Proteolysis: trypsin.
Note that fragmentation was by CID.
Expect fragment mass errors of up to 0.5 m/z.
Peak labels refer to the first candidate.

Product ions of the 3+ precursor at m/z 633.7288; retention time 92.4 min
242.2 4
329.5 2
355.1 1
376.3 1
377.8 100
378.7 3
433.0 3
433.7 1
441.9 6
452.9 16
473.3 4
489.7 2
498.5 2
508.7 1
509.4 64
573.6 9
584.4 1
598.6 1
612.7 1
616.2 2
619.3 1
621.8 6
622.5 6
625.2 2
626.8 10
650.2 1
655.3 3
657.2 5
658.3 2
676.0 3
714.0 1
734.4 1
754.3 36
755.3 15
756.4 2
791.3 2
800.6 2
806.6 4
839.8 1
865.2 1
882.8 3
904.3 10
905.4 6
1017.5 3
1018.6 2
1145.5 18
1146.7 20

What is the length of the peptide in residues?
The peptide has 13 residues.

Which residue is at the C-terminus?
Lysine, K.

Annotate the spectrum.
| m/z | ion |
|---|---|
| 473.3 | y2 |
| 657.2 | y4 |
| 754.3 | y5 |
| 377.8 | y5^2 |
| 441.9 | y6^2 |
| 904.3 | b6 |
| 452.9 | b6^2 |
| 1017.5 | b7 |
| 509.4 | b7^2 |
| 1145.5 | b8 |
| 573.6 | b8^2 |
| 621.8 | b9^2 |
| 658.3 | y4 M+1 |
| 755.3 | y5 M+1 |
| 905.4 | b6 M+1 |
| 1018.6 | b7 M+1 |

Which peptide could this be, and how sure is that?
[TMT6plex]-ALTYLLLQPPSPK[TMT6plex] (99%)

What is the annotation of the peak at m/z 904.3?
m/z: 904.3 | Ion: b6 | Description: the first 6 residues (ALTYLL), charge 1+

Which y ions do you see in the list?
y2, y4, y5 and y6.

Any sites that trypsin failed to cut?
Count: 0.